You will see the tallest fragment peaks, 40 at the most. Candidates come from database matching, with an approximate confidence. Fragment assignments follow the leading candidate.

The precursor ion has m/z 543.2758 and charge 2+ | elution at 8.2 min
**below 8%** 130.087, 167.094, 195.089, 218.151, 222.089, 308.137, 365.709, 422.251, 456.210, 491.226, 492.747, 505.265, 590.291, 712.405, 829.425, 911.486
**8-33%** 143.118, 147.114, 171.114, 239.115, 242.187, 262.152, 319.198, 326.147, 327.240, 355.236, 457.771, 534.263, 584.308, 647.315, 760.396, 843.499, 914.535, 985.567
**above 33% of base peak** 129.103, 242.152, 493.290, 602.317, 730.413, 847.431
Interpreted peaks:
* 262.15 = y(2) +SR
* 491.23 = y(5) +GGD
* 590.29 = y(6) +V
* 647.32 = y(7) +G
* 760.40 = y(8) +I
* 847.43 = y(9) +S
* 492.75 = y(10)²⁺ +H
* 239.12 = b(2) +TH
* 326.15 = b(3) +S
* 829.43 = y(9)-H2O
* 308.14 = b(3)-H2O
* 534.26 = p-H2O²⁺
Potential peptides:
  THSIGVGGDSR [firm, 99%]
Mods: none
Elemental formula: C43H72N16O17
Error: +10.0 ppm
Matched intensity: 24%
Bonds covered: 7 of 10
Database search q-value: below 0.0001
Protein match: Hydantoinase/oxoprolinase family protein (DVU_2240, Q729V7)
Protein positions: 297-307
Protein's organism: Nitratidesulfovibrio vulgaris
Likely co-fragmented peptide: VAALKPGETAK, charge 2, m/z 542.82; its peaks: y(1) 147.11, b(2) 171.11, y(2) 218.15, b(3) 242.15, y(3) 319.20, b(4) 355.24, y(5) 505.27, y(6) 602.32, y(7) 730.41, y(8) 843.50, y(9) 914.54, y(10) 985.57

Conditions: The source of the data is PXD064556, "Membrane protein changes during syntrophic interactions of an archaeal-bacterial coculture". The study covers Nitratidesulfovibrio vulgaris str. Hildenborough and Methanococcus maripaludis S2. Protein digestion was performed with trypsin. Spectra from Orbitrap Exploris 480, fragmentation method HCD.